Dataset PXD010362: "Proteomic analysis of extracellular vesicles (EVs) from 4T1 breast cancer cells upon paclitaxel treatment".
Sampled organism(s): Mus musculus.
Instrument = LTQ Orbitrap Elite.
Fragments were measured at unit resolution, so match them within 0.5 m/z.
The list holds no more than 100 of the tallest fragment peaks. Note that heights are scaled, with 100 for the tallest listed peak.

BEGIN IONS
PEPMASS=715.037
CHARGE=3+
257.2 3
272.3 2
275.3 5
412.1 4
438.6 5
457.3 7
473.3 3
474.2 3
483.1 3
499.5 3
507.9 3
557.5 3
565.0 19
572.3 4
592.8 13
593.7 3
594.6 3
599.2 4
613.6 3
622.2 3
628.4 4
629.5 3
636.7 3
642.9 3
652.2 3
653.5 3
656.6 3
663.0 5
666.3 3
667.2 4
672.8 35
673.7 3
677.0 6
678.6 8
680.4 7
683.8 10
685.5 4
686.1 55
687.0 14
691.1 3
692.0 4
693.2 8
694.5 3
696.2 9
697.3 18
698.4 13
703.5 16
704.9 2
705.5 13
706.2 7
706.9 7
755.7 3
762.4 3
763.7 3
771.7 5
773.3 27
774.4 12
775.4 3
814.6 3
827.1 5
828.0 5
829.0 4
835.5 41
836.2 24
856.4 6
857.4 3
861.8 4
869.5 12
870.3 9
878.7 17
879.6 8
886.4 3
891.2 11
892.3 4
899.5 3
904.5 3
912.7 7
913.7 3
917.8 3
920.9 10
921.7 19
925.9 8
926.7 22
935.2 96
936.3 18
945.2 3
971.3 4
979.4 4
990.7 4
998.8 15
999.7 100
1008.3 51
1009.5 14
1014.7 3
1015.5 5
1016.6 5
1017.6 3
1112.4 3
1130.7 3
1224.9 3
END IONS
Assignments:
275.3 y2 +KK
1014.7 y9
565.0 y10++ +N
686.1 y12++ +IE
835.5 y15++ +PSD
1008.3 y18++ +GC[Carbamidomethyl]Q
672.8 y18+++
474.2 b4
773.3 b7 +PSD
886.4 b8 +I
1015.5 b9 +E
878.7 b16++
935.2 b17++ +I
869.5 b16-H2O++ or b8-NH3
998.8 b18++ or y18-H2O++
774.4 b7 iso1
Candidate: KGC[Carbamidomethyl]QPSDIENPRGSQTIKK
P(correct): 99%
Not ruled out: none
Elemental formula: C88H151N29O31S | Explained intensity: 40% | Backbone bonds with an ion: 8 of 18 | Species: Mus musculus | Observed mass: 2142.089 Da